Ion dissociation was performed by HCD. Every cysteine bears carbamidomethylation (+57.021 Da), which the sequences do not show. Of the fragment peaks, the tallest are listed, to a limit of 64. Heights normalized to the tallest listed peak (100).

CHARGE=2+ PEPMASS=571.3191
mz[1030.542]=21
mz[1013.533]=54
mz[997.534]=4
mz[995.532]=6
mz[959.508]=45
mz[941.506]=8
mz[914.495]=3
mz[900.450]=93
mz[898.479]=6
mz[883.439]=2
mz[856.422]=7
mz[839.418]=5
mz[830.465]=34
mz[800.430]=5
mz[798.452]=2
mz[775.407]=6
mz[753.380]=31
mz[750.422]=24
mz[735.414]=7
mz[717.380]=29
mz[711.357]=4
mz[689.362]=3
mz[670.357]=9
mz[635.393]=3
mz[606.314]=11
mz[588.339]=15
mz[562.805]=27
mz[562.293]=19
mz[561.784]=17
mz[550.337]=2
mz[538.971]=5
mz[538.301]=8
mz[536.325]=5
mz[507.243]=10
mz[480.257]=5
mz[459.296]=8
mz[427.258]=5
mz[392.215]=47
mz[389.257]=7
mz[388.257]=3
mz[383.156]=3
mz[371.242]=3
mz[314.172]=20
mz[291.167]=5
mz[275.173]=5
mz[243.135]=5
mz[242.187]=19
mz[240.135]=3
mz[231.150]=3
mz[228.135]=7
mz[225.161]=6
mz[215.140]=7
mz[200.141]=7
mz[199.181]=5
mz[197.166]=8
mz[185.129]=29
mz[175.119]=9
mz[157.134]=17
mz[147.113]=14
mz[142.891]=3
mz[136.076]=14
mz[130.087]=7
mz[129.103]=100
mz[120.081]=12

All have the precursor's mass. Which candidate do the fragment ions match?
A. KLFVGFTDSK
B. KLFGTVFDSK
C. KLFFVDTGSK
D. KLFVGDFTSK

C - KLFFVDTGSK.

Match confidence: 0.99
Fragment matches: 120.08 -> immonium F | 129.10 -> y1-H2O+ | 130.09 -> y1-NH3+ | 147.11 -> y1+ | 225.16 -> b2-NH3+ | 242.19 -> b2+ | 291.17 -> y3+ | 371.24 -> b3-H2O+ | 389.26 -> b3+ | 392.22 -> y4+ | 507.24 -> y5+ | 536.33 -> b4+ | 562.81 -> prec-NH3++ | 606.31 -> y6+ | 635.39 -> b5+ | 750.42 -> b6+ | 753.38 -> y7+ | 900.45 -> y8+ | 995.53 -> b9+ | 1013.53 -> y9+